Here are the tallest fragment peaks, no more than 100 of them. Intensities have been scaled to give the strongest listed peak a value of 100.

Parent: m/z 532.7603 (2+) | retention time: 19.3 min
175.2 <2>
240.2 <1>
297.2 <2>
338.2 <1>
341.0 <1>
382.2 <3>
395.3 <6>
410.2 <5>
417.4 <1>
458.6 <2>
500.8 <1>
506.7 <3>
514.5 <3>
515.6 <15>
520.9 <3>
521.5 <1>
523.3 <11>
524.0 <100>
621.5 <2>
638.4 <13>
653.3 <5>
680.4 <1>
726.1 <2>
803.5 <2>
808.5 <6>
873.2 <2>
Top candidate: QQGLNEGYR
How sure: 0.99
Lower-ranked matches: none close
Mods: none
Molecular formula: C44H69N15O16
Calculated monoisotopic mass: 1063.5047 Da
Explained intensity: 78%
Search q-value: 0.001
Peak assignments:
  175.2 y1 +R
  338.2 y2 +Y
  395.3 y3 +G
  638.4 y5 +NE
  808.5 y7 +GL
  240.2 b2-NH3
  297.2 b3-NH3
  410.2 b4-NH3
  523.3 b5-H2O
  653.3 b6-NH3
  524.0 p-H2O²⁺

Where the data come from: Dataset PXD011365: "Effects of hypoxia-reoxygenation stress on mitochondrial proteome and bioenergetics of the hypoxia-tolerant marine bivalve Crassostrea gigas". This one is from Magallana gigas. Experimental condition: material: gill mitochondria. The protease here was trypsin. Method used for fragmentation: CID. Fragment tolerance: 0.5 m/z.